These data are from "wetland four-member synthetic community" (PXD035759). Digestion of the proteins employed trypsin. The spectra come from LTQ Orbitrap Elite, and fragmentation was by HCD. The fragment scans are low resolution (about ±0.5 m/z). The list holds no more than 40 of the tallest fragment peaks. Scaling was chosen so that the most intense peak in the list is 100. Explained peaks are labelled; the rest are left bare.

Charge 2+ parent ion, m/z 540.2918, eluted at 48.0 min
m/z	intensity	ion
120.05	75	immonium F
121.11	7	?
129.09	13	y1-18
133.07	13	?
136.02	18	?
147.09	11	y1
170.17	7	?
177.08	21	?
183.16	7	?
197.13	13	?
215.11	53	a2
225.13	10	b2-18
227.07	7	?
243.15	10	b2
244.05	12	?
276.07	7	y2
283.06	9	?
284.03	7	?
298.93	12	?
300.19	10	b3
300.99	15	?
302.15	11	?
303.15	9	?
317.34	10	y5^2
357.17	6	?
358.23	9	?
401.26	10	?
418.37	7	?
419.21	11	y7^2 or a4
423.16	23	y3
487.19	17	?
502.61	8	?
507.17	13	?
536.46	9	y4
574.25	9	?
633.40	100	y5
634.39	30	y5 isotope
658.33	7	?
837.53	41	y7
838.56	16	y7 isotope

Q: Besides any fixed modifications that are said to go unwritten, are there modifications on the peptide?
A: No, there is none to report.

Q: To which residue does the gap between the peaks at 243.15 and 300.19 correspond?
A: The distance between the peaks is 57.04, which fits the residue mass of glycine (G), 57.02.

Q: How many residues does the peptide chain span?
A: Its length is 9 residues.

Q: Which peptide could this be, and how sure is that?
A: EIGFPLFEK
Est. probability: 0.99

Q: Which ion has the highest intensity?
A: The ion observed at m/z 633.40 is y5. It represents the last 5 residues (PLFEK), charge 1+.

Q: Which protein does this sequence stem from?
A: DUF4139 domain-containing protein (MCON_1190, F4C019, Methanothrix soehngenii), residues 221 to 229.